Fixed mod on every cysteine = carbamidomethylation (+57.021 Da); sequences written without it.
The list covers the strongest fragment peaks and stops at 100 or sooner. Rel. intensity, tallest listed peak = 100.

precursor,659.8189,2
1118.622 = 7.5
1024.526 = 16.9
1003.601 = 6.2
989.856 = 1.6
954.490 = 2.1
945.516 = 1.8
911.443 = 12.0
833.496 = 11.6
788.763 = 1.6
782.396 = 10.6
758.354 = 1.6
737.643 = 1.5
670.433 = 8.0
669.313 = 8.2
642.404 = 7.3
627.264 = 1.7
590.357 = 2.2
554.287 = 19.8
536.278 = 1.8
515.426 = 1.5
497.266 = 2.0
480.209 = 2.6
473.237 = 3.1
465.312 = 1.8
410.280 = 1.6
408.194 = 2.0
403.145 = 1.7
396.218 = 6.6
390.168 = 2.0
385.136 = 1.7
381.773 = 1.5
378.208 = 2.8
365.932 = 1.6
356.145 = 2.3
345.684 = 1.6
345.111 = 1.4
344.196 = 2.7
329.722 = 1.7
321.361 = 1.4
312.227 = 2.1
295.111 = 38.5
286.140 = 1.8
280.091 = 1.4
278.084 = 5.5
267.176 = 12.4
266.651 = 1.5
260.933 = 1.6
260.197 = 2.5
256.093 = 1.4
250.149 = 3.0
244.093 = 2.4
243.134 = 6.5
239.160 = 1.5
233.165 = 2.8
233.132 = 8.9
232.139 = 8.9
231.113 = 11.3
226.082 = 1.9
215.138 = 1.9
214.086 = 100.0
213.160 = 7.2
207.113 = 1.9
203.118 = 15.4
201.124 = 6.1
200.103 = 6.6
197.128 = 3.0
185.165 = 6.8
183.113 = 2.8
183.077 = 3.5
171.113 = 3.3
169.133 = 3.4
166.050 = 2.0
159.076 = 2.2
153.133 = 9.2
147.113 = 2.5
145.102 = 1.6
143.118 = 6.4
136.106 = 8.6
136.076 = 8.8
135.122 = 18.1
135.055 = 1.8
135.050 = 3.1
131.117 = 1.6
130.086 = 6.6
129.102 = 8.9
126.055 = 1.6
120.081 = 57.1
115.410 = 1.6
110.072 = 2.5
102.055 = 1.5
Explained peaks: {"imm(E)": 102.06, "imm(F)": 120.08, "y1-H2O": 135.12, "y1-NH3": 136.11, "y1": 153.13, "b2-CH4SO": 231.11, "y2-NH3": 250.15, "y2": 267.18, "internal LDG": 286.14, "b2": 295.11, "b3-CH4SO": 344.20, "y3-H2O": 378.21, "internal M[Oxidation]IE": 390.17, "y3": 396.22, "internal DGTE": 403.15, "b3": 408.19, "b4-CH4SO": 473.24, "y4": 497.27, "y5-H2O": 536.28, "y5": 554.29, "y6": 669.31, "y7": 782.40, "y8": 911.44, "y9": 1024.53}
Proposed sequence: FM[Oxidation]IELDGTENK[Label:13C(6)]
P(correct): 99%
Modifications: oxidation on M2 and a heavy SILAC label on K11 | Elemental formula: C50[13C]6H89N13O21S | Calculated monoisotopic mass: 1317.6218 Da | Intensity explained: 43% | Species: Mus musculus | Measured neutral mass: 1317.623 Da

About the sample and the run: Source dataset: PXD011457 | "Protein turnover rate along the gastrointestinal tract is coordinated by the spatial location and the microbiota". Sample: Mus musculus. Sample details: treatment: germ-free. Proteins were proteolysed with trypsin. Fragmentation technique: HCD.